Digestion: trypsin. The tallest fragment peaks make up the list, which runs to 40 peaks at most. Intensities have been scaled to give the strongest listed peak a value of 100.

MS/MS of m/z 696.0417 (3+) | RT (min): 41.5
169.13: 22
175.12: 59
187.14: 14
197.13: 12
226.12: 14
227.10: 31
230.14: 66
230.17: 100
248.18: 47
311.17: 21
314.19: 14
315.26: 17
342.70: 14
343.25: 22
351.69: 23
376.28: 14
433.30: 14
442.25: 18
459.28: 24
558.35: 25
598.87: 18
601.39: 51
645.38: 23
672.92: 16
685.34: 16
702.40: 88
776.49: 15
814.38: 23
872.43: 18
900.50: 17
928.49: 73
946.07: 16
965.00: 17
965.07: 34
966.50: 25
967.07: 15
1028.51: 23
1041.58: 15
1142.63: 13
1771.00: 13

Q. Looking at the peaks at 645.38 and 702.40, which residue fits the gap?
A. The separation is 57.02, consistent with glycine (G) at residue mass 57.02.

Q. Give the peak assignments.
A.
ion	m/z
y1	175.12
int(PE)	227.10
y3++	230.14
tag ion	230.17
a1	315.26
b1	343.25
y6++	351.69
y3-NH3	442.25
y3	459.28
b3	558.35
b4	645.38
y6-NH3	685.34
b5	702.40
y7-NH3	814.38
y16++	872.43
a7	900.50
b7	928.49
y9-NH3	1028.51
b8	1041.58
b9	1142.63

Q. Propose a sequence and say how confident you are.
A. {"(tmt)-LSQSGPEITIEAGDQRR": "99%"}

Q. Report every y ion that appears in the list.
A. y1, y3, y6 and y16.

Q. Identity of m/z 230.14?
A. The peak at m/z 230.14 is assigned to y3++, which represents the last 3 residues (QRR), charge 2+.